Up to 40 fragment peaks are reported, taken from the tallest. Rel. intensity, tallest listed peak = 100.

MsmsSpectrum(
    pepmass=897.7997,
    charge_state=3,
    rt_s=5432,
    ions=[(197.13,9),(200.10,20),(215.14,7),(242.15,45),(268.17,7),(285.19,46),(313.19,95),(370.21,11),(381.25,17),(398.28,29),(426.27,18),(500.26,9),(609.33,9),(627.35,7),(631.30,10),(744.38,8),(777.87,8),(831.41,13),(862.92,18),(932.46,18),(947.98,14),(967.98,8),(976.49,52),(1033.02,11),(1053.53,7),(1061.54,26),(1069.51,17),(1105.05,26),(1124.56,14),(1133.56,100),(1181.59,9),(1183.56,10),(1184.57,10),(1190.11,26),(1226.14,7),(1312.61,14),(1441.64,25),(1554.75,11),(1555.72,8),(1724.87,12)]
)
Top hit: IGAAIGSGIGGLGLIEENHTSLMNGGPR (0.99)
Bonds covered: 19 of 27; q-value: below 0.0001; Source protein: 3-oxoacyl-[acyl-carrier-protein] synthase 2 (fabF, P0AAI7); Taxon: Escherichia coli; Neutral mass: 2690.377 Da
Peaks accounted for: 200.10 internal-GAA; 242.15 b3+; 285.19 a4+; 313.19 b4+; 398.28 a5+; 426.27 b5+; 500.26 y5+; 609.33 b8-H2O+; 627.35 b8+; 631.30 y6+; 744.38 y7+; 777.87 y14++; 831.41 y8+; 862.92 y16++; 932.46 y9+; 947.98 y18++; 967.98 y19-NH3++; 976.49 y19++; 1033.02 y20++; 1061.54 y21++; 1069.51 y10+; 1105.05 y22++; 1124.56 y23-H2O++; 1133.56 y23++; 1181.59 y24-NH3++; 1183.56 y11+; 1184.57 y11+ M+1; 1190.11 y24++; 1312.61 y12+; 1441.64 y13+

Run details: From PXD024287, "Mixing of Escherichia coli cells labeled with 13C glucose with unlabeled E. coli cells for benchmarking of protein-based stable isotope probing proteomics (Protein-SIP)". In terms of species, the sample is from Escherichia coli. Sample details: strain: K-12; material: cell pellet; medium: M9 minimal medium with glucose. Digestion protease: trypsin. For these measurements the instrument was Q Exactive Plus and fragmentation was done by HCD.